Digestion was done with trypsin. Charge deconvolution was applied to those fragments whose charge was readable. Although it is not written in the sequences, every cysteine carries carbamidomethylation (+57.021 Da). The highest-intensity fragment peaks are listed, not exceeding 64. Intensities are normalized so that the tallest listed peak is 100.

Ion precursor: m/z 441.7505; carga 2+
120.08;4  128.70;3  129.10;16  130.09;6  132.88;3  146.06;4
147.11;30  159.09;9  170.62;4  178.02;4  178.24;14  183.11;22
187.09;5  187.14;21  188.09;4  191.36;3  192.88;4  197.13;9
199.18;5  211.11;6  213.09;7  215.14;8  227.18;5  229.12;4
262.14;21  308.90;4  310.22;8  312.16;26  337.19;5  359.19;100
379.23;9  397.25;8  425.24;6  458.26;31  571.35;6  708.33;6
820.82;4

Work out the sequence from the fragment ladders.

The precursor at m/z 441.7505, charge 2+, has a neutral mass of 881.486 Da.

We read the y series from the C-terminus, starting from water plus a proton (19.018):
y1 147.11: +128.09 = K
y2 262.14: +115.03 = D
y3 359.19: +97.05 = P
y4 458.26: +99.07 = V
y5 571.35: +113.09 = L/I
Going from the last y ion to the whole peptide (MH+): 311.14 = an open gap

Stepping through the b ions from the N-terminus, beginning from a proton (1.007):
b? 211.11: +210.10 = an open gap
b? 312.16: +101.05 = T
b? 425.24: +113.08 = L/I

Sequence with mass gaps: <gap 210.10>TLVPDK. L = Leu or Ile.

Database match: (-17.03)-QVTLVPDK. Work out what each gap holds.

(-17.03)-QV weighs 210.100, for the gap of 210.10.
The peptide's calculated mass is 881.486 Da.

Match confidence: 0.99
Ion assignments:
129.10 y1-H2O
130.09 y1-NH3
147.11 y1
183.11 a2
187.14 TL-CO internal
197.13 VP internal
211.11 b2
213.09 PD internal
215.14 TL internal
262.14 y2
310.22 LVP internal
312.16 b3
359.19 y3
397.25 a4
425.24 b4
458.26 y4
571.35 y5